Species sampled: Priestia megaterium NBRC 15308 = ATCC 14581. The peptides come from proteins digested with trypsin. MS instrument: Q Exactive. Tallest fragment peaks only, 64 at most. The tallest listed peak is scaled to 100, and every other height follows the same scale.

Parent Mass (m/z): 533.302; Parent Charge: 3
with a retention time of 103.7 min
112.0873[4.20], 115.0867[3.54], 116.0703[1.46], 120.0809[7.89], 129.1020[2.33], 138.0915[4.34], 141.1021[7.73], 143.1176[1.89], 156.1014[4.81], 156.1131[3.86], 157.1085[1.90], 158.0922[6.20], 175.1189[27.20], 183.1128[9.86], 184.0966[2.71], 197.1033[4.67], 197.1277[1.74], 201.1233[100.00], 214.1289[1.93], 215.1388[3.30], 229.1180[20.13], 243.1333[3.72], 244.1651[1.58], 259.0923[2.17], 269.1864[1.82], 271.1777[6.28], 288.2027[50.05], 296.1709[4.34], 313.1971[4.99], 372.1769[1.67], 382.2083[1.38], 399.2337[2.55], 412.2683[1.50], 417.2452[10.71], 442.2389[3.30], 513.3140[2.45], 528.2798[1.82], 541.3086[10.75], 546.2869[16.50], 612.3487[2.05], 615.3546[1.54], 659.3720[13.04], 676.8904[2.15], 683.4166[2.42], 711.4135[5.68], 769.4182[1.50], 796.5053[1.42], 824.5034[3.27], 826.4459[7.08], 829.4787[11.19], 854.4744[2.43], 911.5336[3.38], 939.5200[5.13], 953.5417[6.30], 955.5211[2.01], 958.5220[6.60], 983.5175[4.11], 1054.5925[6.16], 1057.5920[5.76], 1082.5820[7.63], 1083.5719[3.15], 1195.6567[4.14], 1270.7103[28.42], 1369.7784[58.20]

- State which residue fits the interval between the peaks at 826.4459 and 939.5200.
  For a gap of 113.0741, the match is leucine or isoleucine (L/I), with residue mass 113.0841.

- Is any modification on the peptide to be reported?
  None to report.

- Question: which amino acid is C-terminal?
  Arginine (R).

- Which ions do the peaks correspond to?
  201.1233 = a2; 1369.7784 = y12; 288.2027 = y2; 1270.7103 = y11; 175.1189 = y1; 229.1180 = b2; 546.2869 = y4; 659.3720 = y5; 829.4787 = y7; 541.3086 = b5; 417.2452 = y3; 826.4459 = b8; 958.5220 = y8; 271.1777 = y2-NH3; 158.0922 = y1-NH3; 1057.5920 = y9; 939.5200 = b9; 313.1971 = internal VGR; 112.0873 = imm R-NH3; 243.1333 = internal LE; 911.5336 = a9; 442.2389 = internal GRVE; 215.1388 = internal LE-CO; 399.2337 = y3-H2O; 513.3140 = a5; 259.0923 = internal EE; 214.1289 = internal GR; 157.1085 = y1-H2O; 528.2798 = y4-H2O; 372.1769 = internal LEE; 769.4182 = b7; 412.2683 = internal VGRV

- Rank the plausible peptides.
  DLVGRVEGLLEEIR, high

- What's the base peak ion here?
  What appears at m/z 201.1233 is a2, namely the first 2 residues (DL), charge 1+, minus CO.

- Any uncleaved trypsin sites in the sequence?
  1, C-terminal to R5.

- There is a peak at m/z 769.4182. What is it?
  The peak at m/z 769.4182 belongs to b7, i.e. the first 7 residues (DLVGRVE), charge 1+.

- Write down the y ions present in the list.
  y1, y2, y3, y4, y5, y7, y8, y9, y11 and y12.